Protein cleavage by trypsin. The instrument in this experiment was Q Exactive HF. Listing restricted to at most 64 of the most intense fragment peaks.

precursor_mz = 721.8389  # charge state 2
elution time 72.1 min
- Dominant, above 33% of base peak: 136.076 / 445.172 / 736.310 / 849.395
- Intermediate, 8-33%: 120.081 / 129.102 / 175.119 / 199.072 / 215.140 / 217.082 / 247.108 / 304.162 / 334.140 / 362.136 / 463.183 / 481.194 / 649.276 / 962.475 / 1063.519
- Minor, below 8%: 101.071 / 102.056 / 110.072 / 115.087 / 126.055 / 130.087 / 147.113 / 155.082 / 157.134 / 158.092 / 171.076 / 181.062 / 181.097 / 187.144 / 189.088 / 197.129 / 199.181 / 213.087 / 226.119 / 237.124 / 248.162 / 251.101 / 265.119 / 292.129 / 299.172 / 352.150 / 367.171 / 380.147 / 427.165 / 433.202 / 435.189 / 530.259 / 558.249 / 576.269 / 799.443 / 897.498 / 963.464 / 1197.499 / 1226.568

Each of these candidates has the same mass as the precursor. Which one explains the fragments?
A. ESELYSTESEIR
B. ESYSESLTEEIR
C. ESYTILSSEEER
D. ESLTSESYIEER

Option C: ESYTILSSEEER. b and y ions that find a matching peak: 3 for A, 5 for B, 12 for C and 5 for D.

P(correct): 99%
What each peak is: 175.12 (y1), 304.16 (y2), 433.20 (y3), 649.28 (y5), 736.31 (y6), 849.40 (y7), 962.48 (y8), 1063.52 (y9), 1226.57 (y10), 217.08 (b2), 380.15 (b3), 481.19 (b4), 158.09 (y1-NH3), 199.07 (b2-H2O), 362.14 (b3-H2O), 463.18 (b4-H2O), 576.27 (b5-H2O), 102.06 (a1), 189.09 (a2), 352.15 (a3), 187.14 (internal-TI-CO), 197.13 (internal-TI-H2O), 215.14 (internal-TI), 237.12 (internal-YT-CO), 247.11 (internal-YT-H2O), 251.10 (internal-SY), 265.12 (internal-YT), 136.08 (Imm-Y)